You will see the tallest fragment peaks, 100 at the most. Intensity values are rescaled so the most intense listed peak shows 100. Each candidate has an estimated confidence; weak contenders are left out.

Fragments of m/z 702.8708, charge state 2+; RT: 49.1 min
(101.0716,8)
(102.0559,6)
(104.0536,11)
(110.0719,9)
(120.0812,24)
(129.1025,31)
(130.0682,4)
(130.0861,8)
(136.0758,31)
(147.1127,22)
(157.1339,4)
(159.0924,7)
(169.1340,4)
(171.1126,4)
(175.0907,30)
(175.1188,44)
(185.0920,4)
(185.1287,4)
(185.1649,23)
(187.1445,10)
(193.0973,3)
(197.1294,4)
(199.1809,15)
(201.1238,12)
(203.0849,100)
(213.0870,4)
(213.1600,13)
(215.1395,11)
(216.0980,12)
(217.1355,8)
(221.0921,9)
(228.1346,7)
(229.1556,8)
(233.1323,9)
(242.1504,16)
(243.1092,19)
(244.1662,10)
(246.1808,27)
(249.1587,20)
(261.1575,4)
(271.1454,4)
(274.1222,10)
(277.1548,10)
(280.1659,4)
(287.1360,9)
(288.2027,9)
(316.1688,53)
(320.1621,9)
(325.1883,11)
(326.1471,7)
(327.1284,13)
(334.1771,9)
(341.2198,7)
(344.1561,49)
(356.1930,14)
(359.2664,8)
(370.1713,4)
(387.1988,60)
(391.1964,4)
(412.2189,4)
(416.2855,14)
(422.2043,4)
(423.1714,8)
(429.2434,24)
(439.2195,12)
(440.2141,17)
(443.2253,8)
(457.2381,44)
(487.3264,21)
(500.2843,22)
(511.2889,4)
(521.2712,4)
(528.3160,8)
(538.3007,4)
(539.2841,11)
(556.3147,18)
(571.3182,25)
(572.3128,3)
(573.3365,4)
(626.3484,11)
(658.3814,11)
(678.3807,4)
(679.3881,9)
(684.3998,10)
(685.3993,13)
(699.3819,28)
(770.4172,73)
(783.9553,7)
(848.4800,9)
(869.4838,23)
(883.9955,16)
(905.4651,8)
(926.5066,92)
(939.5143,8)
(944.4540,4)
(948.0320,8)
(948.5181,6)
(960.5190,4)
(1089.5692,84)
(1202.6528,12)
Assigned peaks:
m/z 101.0716: imm(Q)
m/z 104.0536: imm(M)
m/z 136.0758: imm(Y)
m/z 157.1339: int. AI-CO
m/z 171.1126: int. VA
m/z 175.0907: a2
m/z 175.1188: y1
m/z 185.0920: int. PD-CO
m/z 185.1287: int. AI
m/z 193.0973: int. YG-CO
m/z 203.0849: b2
m/z 213.0870: int. PD
m/z 221.0921: int. YG
m/z 228.1346: int. GVA
m/z 249.1587: int. IY-CO
m/z 277.1548: int. IY
m/z 316.1688: b3
m/z 320.1621: int. YGV
m/z 334.1771: int. IYG
m/z 356.1930: int. GVAQ
m/z 370.1713: y3-NH3
m/z 387.1988: y3
m/z 391.1964: int. YGVA
m/z 500.2843: y4
m/z 571.3182: y5
m/z 699.3819: y6
m/z 770.4172: y7
m/z 869.4838: y8
m/z 926.5066: y9
m/z 1089.5692: y10
m/z 1202.6528: y11
Proposed sequence: MAIYGVAQALPDR (prob. 99%)
Calculated monoisotopic mass: 1403.7231 Da
Mass error: +2.8 ppm
Cleavages seen: 10 of 12
Taxon: Psylliodes chrysocephalus
Neutral mass: 1403.727 Da

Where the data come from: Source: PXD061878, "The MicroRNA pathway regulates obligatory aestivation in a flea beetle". The sample originates from Psylliodes chrysocephalus. Sample details: material: whole body, adult females (pool of 4). Enzyme: trypsin. Which instrument and fragmentation? Q Exactive and HCD.